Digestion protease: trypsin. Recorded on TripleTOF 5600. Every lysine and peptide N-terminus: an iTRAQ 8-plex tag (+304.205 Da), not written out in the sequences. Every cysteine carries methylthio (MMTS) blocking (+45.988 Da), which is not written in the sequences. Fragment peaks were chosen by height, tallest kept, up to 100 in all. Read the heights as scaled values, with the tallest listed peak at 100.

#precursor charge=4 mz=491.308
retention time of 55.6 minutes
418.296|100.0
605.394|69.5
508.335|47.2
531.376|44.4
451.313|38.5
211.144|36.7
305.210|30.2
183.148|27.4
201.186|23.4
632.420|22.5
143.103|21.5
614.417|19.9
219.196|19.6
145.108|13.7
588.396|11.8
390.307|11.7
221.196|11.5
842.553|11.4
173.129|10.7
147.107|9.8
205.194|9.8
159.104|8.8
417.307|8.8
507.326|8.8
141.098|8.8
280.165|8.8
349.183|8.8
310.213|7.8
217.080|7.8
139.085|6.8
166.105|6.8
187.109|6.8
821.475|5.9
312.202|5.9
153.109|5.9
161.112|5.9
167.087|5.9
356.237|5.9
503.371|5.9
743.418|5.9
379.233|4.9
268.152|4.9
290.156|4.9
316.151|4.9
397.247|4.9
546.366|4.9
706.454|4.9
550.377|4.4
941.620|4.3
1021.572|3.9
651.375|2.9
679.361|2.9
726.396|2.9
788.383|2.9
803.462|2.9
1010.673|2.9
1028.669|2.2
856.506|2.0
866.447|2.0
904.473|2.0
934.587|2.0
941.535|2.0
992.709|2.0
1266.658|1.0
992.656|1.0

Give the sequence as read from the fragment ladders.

For precursor m/z 491.308 and charge 4+: neutral mass 1961.203 Da.

y fragments, read from the C-terminus, starting with one water and one proton (19.018):
y1 451.313: +432.295 = K(+304.21)
y2 508.335: +57.022 = G
y3 605.394: +97.059 = P
y4 706.454: +101.060 = T
y5 821.475: +115.021 = D
y7 1021.572: +200.097 = a mass that would fit A + E, or L/I + S, or T + V
Remaining mass between the last y ion and MH+: 940.64 = a gap, left open

With a proton (1.007) as the starting point, the b ladder from the N-terminus reads:
b1 418.296: +417.289 = L/I with the terminal +304.21
b2 531.376: +113.080 = L/I
b3 632.420: +101.044 = T
b5 842.553: +210.133 = a mass that would fit L/I + P
b6 941.620: +99.067 = V
b7 1028.669: +87.049 = S

Across the two ladders, b 1028.669 to the complement of y 821.475: 113.07 = L/I

So far the sequence reads LLT[gap 210.133]VSLDTPGK, with masses in place of the unread parts. Any L could be I.

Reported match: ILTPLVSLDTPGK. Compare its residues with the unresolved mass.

210.133: PL, 210.137 by calculation
The peptide's calculated mass is 1961.202 Da.

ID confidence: 99%
Fragment ions: 183.148 [internal PL-CO], 211.144 [internal PL], 217.080 [internal DT], 305.210 [tag ion], 390.307 [a1], 418.296 [b1], 451.313 [y1], 508.335 [y2], 531.376 [b2], 605.394 [y3], 614.417 [b3-H2O], 632.420 [b3], 706.454 [y4], 803.462 [y5-H2O], 821.475 [y5], 842.553 [b5], 941.620 [b6], 1010.673 [b7-H2O], 1021.572 [y7], 1028.669 [b7]